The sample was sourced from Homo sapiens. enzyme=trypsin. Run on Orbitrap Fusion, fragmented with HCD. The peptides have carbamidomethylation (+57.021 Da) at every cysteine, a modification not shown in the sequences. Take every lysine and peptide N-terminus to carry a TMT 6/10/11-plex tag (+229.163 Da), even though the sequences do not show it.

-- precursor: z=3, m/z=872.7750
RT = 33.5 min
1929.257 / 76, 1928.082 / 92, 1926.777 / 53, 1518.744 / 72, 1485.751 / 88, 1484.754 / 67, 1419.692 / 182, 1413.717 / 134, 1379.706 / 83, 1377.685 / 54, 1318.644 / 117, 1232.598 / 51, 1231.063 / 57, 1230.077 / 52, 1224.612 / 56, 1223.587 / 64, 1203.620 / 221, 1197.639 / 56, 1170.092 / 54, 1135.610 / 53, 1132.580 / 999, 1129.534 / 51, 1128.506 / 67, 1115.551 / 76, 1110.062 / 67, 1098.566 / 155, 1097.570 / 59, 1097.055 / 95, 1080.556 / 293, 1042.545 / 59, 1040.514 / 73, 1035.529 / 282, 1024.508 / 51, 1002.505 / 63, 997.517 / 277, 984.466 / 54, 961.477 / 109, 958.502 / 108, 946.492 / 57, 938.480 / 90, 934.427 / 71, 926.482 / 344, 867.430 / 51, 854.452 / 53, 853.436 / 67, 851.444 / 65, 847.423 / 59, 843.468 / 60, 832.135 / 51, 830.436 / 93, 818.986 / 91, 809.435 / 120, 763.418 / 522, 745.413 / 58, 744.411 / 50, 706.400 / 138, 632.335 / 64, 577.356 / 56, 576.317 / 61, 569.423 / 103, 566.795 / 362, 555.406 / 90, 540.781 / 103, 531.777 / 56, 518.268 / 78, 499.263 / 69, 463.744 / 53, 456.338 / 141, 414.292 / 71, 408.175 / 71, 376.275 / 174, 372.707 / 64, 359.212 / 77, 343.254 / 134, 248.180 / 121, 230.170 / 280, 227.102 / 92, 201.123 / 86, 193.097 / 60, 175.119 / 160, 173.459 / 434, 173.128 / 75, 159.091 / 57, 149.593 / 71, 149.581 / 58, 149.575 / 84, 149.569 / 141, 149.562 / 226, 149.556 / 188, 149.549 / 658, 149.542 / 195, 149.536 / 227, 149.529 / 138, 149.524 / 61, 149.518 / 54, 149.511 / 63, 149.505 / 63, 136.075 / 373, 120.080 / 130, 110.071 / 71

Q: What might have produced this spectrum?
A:
1. ALYEGYATVTDAPPECFLTLR, probability 98%

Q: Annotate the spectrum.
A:
175.119	y1
809.435	y6
938.480	y7
1035.529	y8
518.268	y8 2+
1132.580	y9
566.795	y9 2+
1203.620	y10
1318.644	y11
1419.692	y12
414.292	b2
577.356	b3
706.400	b4
763.418	b5
926.482	b6
997.517	b7
1098.566	b8
1197.639	b9
1413.717	b11
1484.754	b12
1115.551	y9-NH3
745.413	b5-H2O
1080.556	b8-H2O
173.128	int. TV-CO
201.123	int. TV
227.102	int. PE
120.080	F immonium
136.075	Y immonium
230.170	tag ion
1485.751	b12 M+1

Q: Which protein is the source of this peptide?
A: Dipeptidyl peptidase 3 (DPP3, Q9NY33), residues 639 to 659.

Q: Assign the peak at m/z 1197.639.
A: The peak at m/z 1197.639 belongs to b9, i.e. the first 9 residues (ALYEGYATV), charge 1+.

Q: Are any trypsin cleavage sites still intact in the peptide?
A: Missed sites: 0.